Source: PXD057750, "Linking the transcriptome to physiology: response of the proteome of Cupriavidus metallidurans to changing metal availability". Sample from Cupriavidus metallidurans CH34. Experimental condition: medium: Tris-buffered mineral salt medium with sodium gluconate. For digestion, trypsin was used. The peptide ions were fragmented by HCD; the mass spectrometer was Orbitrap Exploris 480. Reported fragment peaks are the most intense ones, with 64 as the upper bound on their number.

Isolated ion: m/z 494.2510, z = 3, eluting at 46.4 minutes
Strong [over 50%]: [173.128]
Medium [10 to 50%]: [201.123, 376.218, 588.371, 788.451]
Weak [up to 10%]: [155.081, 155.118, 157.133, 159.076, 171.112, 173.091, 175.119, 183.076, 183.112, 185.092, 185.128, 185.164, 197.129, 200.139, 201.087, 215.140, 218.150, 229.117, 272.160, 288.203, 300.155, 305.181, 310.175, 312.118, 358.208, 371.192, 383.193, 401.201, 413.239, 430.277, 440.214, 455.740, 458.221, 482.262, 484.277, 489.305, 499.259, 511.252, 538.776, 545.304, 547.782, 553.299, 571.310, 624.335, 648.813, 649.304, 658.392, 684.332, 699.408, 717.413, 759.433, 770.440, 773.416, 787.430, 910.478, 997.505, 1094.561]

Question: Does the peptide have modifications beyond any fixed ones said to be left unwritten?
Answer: None.

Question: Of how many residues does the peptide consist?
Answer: Number of residues: 13.

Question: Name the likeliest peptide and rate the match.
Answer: LASDPSHDELQLR
Match confidence: firm, 98%

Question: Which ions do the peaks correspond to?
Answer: 547.782 -> y9++; 157.133 -> a2; 455.740 -> y7++; 773.416 -> y6; 658.392 -> y5; 272.160 -> b3; 175.119 -> y1; 185.128 -> b2; 997.505 -> y8; 499.259 -> y8++; 910.478 -> y7; 1094.561 -> y9; 684.332 -> y12++; 648.813 -> y11++; 288.203 -> y2; 538.776 -> y9-H2O++
Likely also present: TVAEVIASAK (2+), giving 201.123 -> b2; 218.150 -> y2; 305.181 -> y3; 376.218 -> y4; 401.201 -> b4; 489.305 -> y5; 588.371 -> y6; 717.413 -> y7; 788.451 -> y8